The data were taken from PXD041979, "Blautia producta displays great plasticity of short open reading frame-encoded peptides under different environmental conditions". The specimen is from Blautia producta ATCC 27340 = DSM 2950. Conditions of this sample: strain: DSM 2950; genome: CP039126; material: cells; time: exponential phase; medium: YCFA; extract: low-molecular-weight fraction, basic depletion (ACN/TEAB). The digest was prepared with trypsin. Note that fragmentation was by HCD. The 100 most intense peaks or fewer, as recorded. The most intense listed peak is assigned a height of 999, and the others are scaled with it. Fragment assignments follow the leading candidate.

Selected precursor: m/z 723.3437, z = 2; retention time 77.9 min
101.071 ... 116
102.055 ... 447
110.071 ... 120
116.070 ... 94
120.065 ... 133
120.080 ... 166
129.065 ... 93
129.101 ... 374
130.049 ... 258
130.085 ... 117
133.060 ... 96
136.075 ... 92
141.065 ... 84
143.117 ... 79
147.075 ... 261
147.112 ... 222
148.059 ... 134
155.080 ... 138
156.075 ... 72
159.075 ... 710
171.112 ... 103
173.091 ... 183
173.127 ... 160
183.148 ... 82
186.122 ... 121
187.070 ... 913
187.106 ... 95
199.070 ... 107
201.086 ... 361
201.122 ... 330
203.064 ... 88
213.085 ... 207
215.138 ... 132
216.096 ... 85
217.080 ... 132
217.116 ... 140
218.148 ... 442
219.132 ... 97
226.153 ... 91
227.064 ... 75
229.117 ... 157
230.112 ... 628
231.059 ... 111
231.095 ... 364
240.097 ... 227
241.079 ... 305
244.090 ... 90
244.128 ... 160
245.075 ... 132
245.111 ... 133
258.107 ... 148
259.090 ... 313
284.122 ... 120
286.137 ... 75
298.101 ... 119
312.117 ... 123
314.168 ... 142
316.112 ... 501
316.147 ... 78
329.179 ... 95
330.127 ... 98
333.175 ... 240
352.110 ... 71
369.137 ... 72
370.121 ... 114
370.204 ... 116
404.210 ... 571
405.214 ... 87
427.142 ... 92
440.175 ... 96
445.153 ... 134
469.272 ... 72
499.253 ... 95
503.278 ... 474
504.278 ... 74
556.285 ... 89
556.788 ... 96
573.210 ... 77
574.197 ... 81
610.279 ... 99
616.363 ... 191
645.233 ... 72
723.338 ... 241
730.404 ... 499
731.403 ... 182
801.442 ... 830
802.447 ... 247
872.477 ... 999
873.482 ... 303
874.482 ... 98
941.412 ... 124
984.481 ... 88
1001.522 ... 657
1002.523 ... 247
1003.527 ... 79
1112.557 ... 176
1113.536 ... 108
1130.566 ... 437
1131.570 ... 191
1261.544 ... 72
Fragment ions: 102.055 is immonium E, 129.101 is y1-18, 130.085 is y1-17, 143.117 is int(VA-28), 147.112 is y1, 159.075 is a2, 171.112 is int(VA), 173.091 is int(AE-28), 187.070 is b2, 201.086 is int(AE), 201.122 is y2-17, 218.148 is y2, 231.095 is int(EQ[+0.9840]-28), 241.079 is int(EQ[+0.9840]-18), 258.107 is int(ADA), 259.090 is int(EQ[+0.9840]), 286.137 is int(VAD), 298.101 is b3-18, 312.117 is int(AEQ[+0.9840]-18), 316.112 is b3, 316.147 is y3-17, 330.127 is int(AEQ[+0.9840]), 333.175 is y3, 370.204 is int(AANI), 404.210 is y4, 405.214 is y4 13C, 427.142 is b4-18, 445.153 is b4, 503.278 is y5, 504.278 is y5 13C, 574.197 is b5, 616.363 is y6, 645.233 is b6, 723.338 is prec(2+), 730.404 is y7, 731.403 is y7 13C, 801.442 is y8, 802.447 is y8 13C, 872.477 is y9, 873.482 is y9 13C, 874.482 is y9 13C2, 1001.522 is y10, 1002.523 is y10 13C, 1003.527 is y10 13C2, 1112.557 is y11-18, 1113.536 is y11-17, 1130.566 is y11, 1131.570 is y11 13C
Top candidate: DAEQ[+0.9840]EAANIVADAK
Assignment confidence: firm, 99%
Modified residues: deamidation on Q4 | Chemical formula: C59H96N16O26 | Precursor mass error: +3.2 ppm | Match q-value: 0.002